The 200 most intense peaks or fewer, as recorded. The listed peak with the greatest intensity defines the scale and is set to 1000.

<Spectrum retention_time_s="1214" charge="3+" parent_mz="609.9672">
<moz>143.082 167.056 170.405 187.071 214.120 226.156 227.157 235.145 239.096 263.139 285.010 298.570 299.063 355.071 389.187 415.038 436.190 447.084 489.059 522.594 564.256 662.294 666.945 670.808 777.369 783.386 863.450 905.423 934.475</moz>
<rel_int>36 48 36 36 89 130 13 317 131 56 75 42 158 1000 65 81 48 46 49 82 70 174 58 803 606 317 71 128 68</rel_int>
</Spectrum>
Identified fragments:
* 226.156 = internal-PK
* 227.157 = internal-PK M+1
* 235.145 = a2
* 263.139 = b2
* 389.187 = y6²⁺
* 522.594 = y13³⁺
* 564.256 = internal-PSNHQ
* 662.294 = y11-NH3²⁺
* 670.808 = y11²⁺
* 777.369 = y6
* 783.386 = y13²⁺
* 905.423 = y7
Candidate sequences: {"YVPKPSNHQPNNNYR": 0.90}
PTMs: none
Mass error: -0.8 ppm
Share of listed intensity explained: 57%
Bond coverage: 4 of 14
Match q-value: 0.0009
Neutral mass: 1826.880 Da

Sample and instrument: The sample analysed here came from Arabidopsis thaliana. PSB-D Arabidopsis cell suspension cultures expressing AtEH1-linker-TurboID; biotinylated proteins streptavidin-enriched and digested; LC-MS/MS on Q Exactive; Mascot search; enrichment scored against unrelated-bait TurboID datasets. Digestion: trypsin. Measured on Q Exactive.